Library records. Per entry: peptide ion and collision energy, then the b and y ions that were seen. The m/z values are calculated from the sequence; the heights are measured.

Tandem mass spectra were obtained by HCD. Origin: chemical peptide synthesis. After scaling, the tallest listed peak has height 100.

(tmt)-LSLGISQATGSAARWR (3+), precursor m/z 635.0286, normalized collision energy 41
175.119	26	y1
259.153	2	y3 2+
294.672	1	y4 2+
330.190	3	y5 2+
343.254	17	b1
361.198	10	y2
373.706	2	y6 2+
402.217	5	y7 2+
430.286	23	b2
452.741	6	y8 2+
488.260	5	y9 2+
543.370	18	b3
552.289	3	y10 2+
588.336	2	y4
595.805	6	y11 2+
600.392	100	b4
652.347	2	y12 2+
659.374	2	y5
680.858	5	y13 2+
713.476	31	b5
746.406	2	y6
771.944	4	b14 2+
780.916	11	y15 2+
800.508	15	b6
803.427	7	y7
864.983	4	b15 2+
904.475	6	y8
928.567	5	b7
975.512	5	y9
999.604	2	b8
1190.603	2	y11
1360.708	1	y13

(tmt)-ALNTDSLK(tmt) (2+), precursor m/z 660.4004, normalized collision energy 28
301.207	82	b1
376.276	71	y1
414.291	46	b2
489.360	17	y2
528.334	35	b3
576.392	100	y3
629.382	11	b4
691.419	22	y4
744.409	98	b5
792.466	26	y5
831.441	29	b6
906.509	38	y6
944.525	24	b7
1019.593	39	y7

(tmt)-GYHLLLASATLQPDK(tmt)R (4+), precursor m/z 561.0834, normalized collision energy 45
175.119	29	y1
266.692	30	y2 2+
287.192	22	b1
294.161	71	b3 2+
350.703	24	b4 2+
372.732	5	y4 2+
407.245	8	b5 2+
450.255	100	b2
463.787	4	b6 2+
532.377	29	y2
543.827	4	y7 2+
579.346	3	y8 2+
587.314	98	b3
622.862	9	y9 2+
658.380	12	y10 2+
685.406	3	b11 2+
700.398	9	b4
714.922	5	y11 2+
744.457	14	y4
771.464	3	y12 2+
813.482	5	b5
855.475	4	b14 2+
985.599	3	y6
1086.647	3	y7

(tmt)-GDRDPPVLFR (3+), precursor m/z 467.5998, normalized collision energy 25
175.119	3	y1
279.664	3	b3 2+
337.177	100	b4 2+
364.726	2	y6 2+
402.219	2	b2
483.764	2	b7 2+
500.290	3	y8 2+
534.340	1	y4
540.306	4	b8 2+
613.840	4	b9 2+
631.393	3	y5
728.445	46	y6

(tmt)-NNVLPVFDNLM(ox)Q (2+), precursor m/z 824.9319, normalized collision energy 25
147.076	13	y1
294.112	54	y2
407.196	9	y3
521.239	4	y4
557.324	20	b3
670.409	100	b4
767.461	2	b5
783.334	8	y6
866.530	33	b6
979.455	26	y8
1013.598	16	b7
1092.539	4	y9
1128.625	12	b8
1242.668	16	b9
1355.752	30	b10
1502.787	3	b11

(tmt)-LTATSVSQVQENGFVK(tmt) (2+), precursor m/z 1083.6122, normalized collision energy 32
343.254	51	b1
376.276	83	y1
444.302	32	b2
475.344	36	y2
515.339	39	b3
616.387	46	b4
622.413	16	y3
679.434	43	y4
703.419	56	b5
793.477	58	y5
802.487	72	b6
889.519	37	b7
922.520	40	y6
1017.578	59	b8
1050.578	81	y7
1116.646	78	b9
1149.646	50	y8
1244.705	32	b10
1277.705	25	y9
1364.737	100	y10
1373.747	36	b11
1463.806	25	y11
1487.790	18	b12
1544.812	11	b13
1550.838	36	y12
1651.885	25	y13
1691.880	19	b14
1722.922	15	y14
1790.949	19	b15
1823.970	23	y15

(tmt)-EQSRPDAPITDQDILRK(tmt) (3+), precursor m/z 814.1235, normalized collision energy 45
359.213	50	b1
365.706	4	b4 2+
376.276	100	y1
379.776	29	y4 2+
471.746	75	b6 2+
487.271	39	b2
501.319	21	y6 2+
507.264	7	b7 2+
532.377	7	y2
555.791	7	b8 2+
574.303	18	b3
612.333	4	b9 2+
720.370	21	b11 2+
730.405	14	b4
749.943	7	y11 2+
758.545	25	y4
841.913	21	b13 2+
942.484	61	b6
1001.630	14	y6
1013.521	4	b7
1217.705	7	y8
1427.842	7	y10
1439.733	7	b11
1498.879	7	y11

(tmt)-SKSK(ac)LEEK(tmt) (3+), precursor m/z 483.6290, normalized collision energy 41
223.152	2	b2 2+
376.276	100	y1
445.297	63	b2
505.318	72	y2
532.329	24	b3
634.361	80	y3
702.435	22	b4
747.445	35	y4
815.519	3	b5

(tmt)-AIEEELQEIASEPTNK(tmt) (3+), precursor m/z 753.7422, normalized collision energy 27
344.713	28	y4 2+
376.276	5	y1
490.319	5	y2
591.366	5	y3
672.377	5	b4
688.419	100	y4
801.419	21	b5
817.462	8	y5
904.494	23	y6
914.503	21	b6
975.531	15	y7
1042.562	10	b7
1088.615	3	y8
1171.604	23	b8
1284.688	5	b9
1355.726	3	b10